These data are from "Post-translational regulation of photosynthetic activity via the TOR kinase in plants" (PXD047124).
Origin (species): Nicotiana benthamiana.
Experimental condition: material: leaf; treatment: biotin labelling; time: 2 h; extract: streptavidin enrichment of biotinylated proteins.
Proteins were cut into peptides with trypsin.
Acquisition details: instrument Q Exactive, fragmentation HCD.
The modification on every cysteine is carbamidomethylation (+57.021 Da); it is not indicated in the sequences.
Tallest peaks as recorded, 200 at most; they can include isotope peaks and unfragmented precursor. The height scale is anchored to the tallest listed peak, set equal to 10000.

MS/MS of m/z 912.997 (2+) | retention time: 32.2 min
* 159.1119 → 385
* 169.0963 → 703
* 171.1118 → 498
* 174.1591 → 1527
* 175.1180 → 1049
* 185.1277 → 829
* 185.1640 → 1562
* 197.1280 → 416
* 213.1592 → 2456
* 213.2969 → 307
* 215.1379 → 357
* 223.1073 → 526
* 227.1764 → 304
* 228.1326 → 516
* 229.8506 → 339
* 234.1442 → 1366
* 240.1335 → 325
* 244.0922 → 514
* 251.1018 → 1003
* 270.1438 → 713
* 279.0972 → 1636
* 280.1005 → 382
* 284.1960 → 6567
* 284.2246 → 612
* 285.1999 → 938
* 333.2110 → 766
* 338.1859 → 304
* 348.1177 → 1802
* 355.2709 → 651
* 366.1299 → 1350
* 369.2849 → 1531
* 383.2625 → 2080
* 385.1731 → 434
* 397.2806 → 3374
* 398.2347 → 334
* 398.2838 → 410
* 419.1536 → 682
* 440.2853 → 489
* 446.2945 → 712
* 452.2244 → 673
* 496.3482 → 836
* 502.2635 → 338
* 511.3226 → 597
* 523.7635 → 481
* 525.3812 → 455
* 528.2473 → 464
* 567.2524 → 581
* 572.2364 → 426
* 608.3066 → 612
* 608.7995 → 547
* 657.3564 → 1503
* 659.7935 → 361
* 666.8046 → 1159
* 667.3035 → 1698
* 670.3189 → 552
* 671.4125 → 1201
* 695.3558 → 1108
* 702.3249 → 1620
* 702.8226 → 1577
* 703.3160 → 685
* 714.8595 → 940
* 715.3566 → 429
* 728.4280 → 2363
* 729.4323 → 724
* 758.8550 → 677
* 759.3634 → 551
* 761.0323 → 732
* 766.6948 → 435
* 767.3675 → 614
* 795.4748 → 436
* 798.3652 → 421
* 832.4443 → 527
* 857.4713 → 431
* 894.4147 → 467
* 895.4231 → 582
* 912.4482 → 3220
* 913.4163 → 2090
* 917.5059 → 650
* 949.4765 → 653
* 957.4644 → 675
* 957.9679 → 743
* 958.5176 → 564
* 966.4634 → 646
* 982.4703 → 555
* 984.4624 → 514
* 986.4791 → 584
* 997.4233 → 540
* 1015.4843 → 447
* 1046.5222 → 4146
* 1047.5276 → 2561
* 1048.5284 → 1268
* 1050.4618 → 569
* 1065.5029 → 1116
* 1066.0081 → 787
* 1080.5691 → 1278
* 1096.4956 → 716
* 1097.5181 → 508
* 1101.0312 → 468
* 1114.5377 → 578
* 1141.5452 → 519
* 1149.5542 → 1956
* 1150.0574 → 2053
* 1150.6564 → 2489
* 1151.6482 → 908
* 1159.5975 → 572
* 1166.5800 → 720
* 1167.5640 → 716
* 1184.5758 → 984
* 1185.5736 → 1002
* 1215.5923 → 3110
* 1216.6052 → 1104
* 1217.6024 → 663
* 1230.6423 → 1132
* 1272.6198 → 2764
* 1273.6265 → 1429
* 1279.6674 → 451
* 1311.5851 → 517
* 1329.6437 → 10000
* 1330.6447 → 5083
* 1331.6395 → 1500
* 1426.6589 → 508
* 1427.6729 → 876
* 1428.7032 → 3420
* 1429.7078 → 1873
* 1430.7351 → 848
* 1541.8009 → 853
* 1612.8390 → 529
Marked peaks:
234.1442 → y2 +SK
333.2110 → y3 +V
446.2945 → y4 +I
671.4125 → y7 +PGA
728.4280 → y8 +G
857.4713 → y9 +E
958.5176 → y10 +T
1215.5923 → y12 +PC
608.3066 → y12^2
1272.6198 → y13 +G
1329.6437 → y14 +G
1428.7032 → y15 +V
714.8595 → y15^2
1541.8009 → y16 +L
1612.8390 → y17 +A
213.1592 → b2 +IV
284.1960 → b3 +A
397.2806 → b4 +L
496.3482 → b5 +V
185.1640 → a2
369.2849 → a4
171.1118 → int. VA
185.1277 → int. AL
383.2625 → int. VALV
385.1731 → int. TEGP
285.1999 → b3 isotope
398.2838 → b4 isotope
715.3566 → y15^2 isotope
729.4323 → y8 isotope
1216.6052 → y12 isotope
1217.6024 → y12 2nd isotope
1273.6265 → y13 isotope
1330.6447 → y14 isotope
1331.6395 → y14 2nd isotope
1429.7078 → y15 isotope
Match: IVALVGGPCTEGPGAIVSK
Est. probability: 99%
Formula: C80H137N21O25S; Intensity explained: 45%; Bond coverage: 13 of 18; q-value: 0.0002; Order not fixed by the main ion series: I1-V2, P8-C9, P13-A15, S18-K19